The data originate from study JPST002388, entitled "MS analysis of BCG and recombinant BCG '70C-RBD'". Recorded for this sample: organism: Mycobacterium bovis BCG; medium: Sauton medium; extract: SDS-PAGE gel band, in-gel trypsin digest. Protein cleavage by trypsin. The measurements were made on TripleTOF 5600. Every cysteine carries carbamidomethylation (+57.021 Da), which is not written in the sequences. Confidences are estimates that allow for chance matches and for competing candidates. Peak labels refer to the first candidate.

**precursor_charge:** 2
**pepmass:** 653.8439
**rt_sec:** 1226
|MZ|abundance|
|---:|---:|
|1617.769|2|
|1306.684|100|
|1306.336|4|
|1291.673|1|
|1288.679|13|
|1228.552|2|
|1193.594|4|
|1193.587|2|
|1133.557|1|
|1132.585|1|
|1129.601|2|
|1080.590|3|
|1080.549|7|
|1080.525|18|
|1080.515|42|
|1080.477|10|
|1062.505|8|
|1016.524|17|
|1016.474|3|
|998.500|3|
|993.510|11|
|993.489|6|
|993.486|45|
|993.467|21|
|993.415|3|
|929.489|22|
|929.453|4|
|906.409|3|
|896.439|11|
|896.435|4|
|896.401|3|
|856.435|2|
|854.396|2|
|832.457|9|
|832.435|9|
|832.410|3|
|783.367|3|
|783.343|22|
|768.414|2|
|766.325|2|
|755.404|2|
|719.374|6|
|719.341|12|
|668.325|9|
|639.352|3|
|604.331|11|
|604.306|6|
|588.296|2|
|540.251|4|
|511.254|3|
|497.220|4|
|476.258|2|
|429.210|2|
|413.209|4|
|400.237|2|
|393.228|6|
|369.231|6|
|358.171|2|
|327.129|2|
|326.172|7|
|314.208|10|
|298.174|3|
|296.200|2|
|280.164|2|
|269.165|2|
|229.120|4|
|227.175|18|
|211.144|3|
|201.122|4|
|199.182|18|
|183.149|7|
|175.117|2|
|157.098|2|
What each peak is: 175.12 (y1 +R); 393.23 (y3 +FA); 540.25 (y4 +M(ox)); 668.33 (y5 +Q); 783.34 (y6 +D); 896.44 (y7 +L); 993.49 (y8 +P); 1080.52 (y9 +S); 1193.59 (y10 +L); 227.18 (b2 +LL); 314.21 (b3 +S); 1132.59 (b10); 766.33 (y6-NH3); 832.44 (y7-CH4SO); 929.49 (y8-CH4SO); 1016.52 (y9-CH4SO); 1062.51 (y9-H2O); 1129.60 (y10-CH4SO); 588.30 (y10-H2O++); 296.20 (b3-H2O); 896.44 (b8-H2O); 199.18 (a2); 1306.68 (precursor); 280.16 (int(LSP-H2O)); 298.17 (int(LSP)); 326.17 (int(PLD))
Suggested sequence: LLSPLDQM(ox)FAR [confident]
PTMs: oxidation on M8
Bonds covered: 9 of 10